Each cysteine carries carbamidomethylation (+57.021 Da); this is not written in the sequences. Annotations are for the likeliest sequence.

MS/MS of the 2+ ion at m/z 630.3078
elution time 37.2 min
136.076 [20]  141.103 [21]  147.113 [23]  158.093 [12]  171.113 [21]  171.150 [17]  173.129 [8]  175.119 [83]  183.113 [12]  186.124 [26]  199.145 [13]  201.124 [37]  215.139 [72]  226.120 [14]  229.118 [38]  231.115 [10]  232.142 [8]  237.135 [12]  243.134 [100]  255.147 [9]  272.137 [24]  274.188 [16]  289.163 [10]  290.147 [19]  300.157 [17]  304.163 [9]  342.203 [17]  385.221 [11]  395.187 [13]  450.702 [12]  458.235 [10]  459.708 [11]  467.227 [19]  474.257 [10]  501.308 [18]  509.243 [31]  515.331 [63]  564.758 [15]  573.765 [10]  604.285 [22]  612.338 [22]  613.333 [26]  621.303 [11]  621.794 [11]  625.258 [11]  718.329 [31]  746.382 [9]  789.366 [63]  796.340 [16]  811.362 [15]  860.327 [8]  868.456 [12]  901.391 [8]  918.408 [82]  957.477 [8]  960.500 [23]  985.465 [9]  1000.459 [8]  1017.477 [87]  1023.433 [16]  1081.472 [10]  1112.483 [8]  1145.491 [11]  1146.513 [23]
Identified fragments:
mz,ion
175.119,y(1) +R
304.163,y(2) +E
467.227,y(3) +Y
604.285,y(4) +H
718.329,y(5) +N
789.366,y(6) +A
395.187,y(6)++
918.408,y(7) +E
459.708,y(7)++
1017.477,y(8) +V
509.243,y(8)++
1146.513,y(9) +E
573.765,y(9)++
243.134,b(2) +LE
342.203,b(3) +V
158.093,y(1)-NH3
901.391,y(7)-NH3
450.702,y(7)-H2O++
1000.459,y(8)-NH3
564.758,y(9)-H2O++
215.139,a(2)
621.303,precursor-H2O++
621.794,precursor-NH3++
201.124,int EV-CO
229.118,int EV
300.157,int VEA
136.076,immonium Y
Proposed peptides:
- LEVEANHYER	0.99
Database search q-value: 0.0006; Observed mass: 1258.601 Da; Residues whose order the peaks leave open: none

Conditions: Sampled organism(s): Bombyx mori. Sample conditions: material: whole animal; time: pupa, day 3 post-pupation; stage: pupa. Proteins were digested with trypsin. Fragmentation was carried out by HCD, with Orbitrap Exploris 480 as the instrument.